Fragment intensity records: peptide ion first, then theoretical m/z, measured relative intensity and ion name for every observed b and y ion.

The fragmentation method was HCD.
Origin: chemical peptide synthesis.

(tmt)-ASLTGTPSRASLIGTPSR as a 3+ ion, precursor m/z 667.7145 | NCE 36
Peak: 175.119, Intensity: 100 y1+
Peak: 301.207, Intensity: 24 b1+
Peak: 359.204, Intensity: 24 y3+
Peak: 388.239, Intensity: 19 b2+
Peak: 460.251, Intensity: 5 y4+
Peak: 501.323, Intensity: 19 b3+
Peak: 517.273, Intensity: 38 y5+
Peak: 529.309, Intensity: 10 y10++
Peak: 550.817, Intensity: 19 b9++
Peak: 586.335, Intensity: 5 b10++
Peak: 602.371, Intensity: 19 b4+
Peak: 621.352, Intensity: 14 y12++
Peak: 629.851, Intensity: 14 b11++
Peak: 630.357, Intensity: 38 y6+
Peak: 659.393, Intensity: 33 b5+
Peak: 686.393, Intensity: 29 b12++
Peak: 700.386, Intensity: 19 y14++
Peak: 742.935, Intensity: 19 b13++
Peak: 743.441, Intensity: 38 y7+
Peak: 750.910, Intensity: 19 y15++
Peak: 760.440, Intensity: 57 b6+
Peak: 771.446, Intensity: 48 b14++
Peak: 807.452, Intensity: 19 y16++
Peak: 821.970, Intensity: 52 b15++
Peak: 830.473, Intensity: 29 y8+
Peak: 850.968, Intensity: 43 y17++
Peak: 901.510, Intensity: 52 y9+
Peak: 914.012, Intensity: 43 b17++
Peak: 1241.696, Intensity: 5 y12+

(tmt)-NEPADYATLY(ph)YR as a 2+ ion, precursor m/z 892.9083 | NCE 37
Peak: 175.119, Intensity: 47 y1+
Peak: 338.182, Intensity: 14 y2+
Peak: 344.213, Intensity: 68 b1+
Peak: 473.256, Intensity: 100 b2+
Peak: 570.308, Intensity: 6 b3+
Peak: 581.212, Intensity: 14 y3+
Peak: 641.346, Intensity: 10 b4+
Peak: 694.296, Intensity: 9 y4+
Peak: 756.373, Intensity: 69 b5+
Peak: 795.344, Intensity: 12 y5+
Peak: 866.381, Intensity: 11 y6+
Peak: 919.436, Intensity: 13 b6+
Peak: 990.473, Intensity: 14 b7+
Peak: 1029.444, Intensity: 54 y7+
Peak: 1091.521, Intensity: 11 b8+
Peak: 1144.471, Intensity: 7 y8+
Peak: 1204.605, Intensity: 4 b9+
Peak: 1312.561, Intensity: 33 y10+
Peak: 1441.604, Intensity: 1 y11+
Peak: 1447.634, Intensity: 1 b10+
Peak: 1610.698, Intensity: 6 b11+

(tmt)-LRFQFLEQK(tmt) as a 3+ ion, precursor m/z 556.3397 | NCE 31
Peak: 250.181, Intensity: 15 b2++
Peak: 252.671, Intensity: 5 y2++
Peak: 317.192, Intensity: 5 y3++
Peak: 323.716, Intensity: 11 b3++
Peak: 343.254, Intensity: 3 b1+
Peak: 376.276, Intensity: 55 y1+
Peak: 387.745, Intensity: 19 b4++
Peak: 461.279, Intensity: 27 b5++
Peak: 499.355, Intensity: 2 b2+
Peak: 504.334, Intensity: 100 y2+
Peak: 517.821, Intensity: 44 b6++
Peak: 582.342, Intensity: 78 b7++
Peak: 633.377, Intensity: 91 y3+
Peak: 646.372, Intensity: 22 b8++
Peak: 662.882, Intensity: 6 y8++
Peak: 746.461, Intensity: 44 y4+
Peak: 774.482, Intensity: 6 b4+
Peak: 893.529, Intensity: 16 y5+
Peak: 921.551, Intensity: 9 b5+
Peak: 1021.588, Intensity: 3 y6+
Peak: 1034.635, Intensity: 8 b6+
Peak: 1163.677, Intensity: 10 b7+
Peak: 1168.656, Intensity: 3 y7+
Peak: 1291.736, Intensity: 5 b8+